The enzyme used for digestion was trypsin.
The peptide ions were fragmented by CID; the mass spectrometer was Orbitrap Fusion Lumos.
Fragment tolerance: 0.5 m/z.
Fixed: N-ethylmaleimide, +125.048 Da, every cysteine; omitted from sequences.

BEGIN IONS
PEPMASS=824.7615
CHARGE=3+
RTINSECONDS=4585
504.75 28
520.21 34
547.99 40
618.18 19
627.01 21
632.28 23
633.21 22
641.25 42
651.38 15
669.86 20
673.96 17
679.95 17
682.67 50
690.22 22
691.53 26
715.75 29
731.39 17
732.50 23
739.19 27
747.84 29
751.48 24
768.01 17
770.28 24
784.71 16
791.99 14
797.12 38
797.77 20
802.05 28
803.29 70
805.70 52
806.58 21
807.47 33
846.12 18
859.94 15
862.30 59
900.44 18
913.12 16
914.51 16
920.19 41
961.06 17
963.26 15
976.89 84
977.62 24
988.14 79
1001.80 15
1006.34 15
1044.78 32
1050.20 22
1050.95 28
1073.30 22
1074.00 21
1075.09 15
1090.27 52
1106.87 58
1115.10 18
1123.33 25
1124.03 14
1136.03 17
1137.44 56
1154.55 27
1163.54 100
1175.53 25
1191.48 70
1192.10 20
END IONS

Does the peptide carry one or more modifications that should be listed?
Yes, this peptide has oxidation on M17.

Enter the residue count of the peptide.
It contains 20 residues.

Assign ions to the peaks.
504.75: b8++
520.21: y4 or b4
641.25: b10++
731.39: b6
805.70: b13++
862.30: y7
920.19: b15++
976.89: y16++ or b16++
1106.87: b18++
1163.54: b19++
1191.48: y10

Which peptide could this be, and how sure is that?
IIRHPNYNSWTLDNDIM(+15.99)LIK (99%)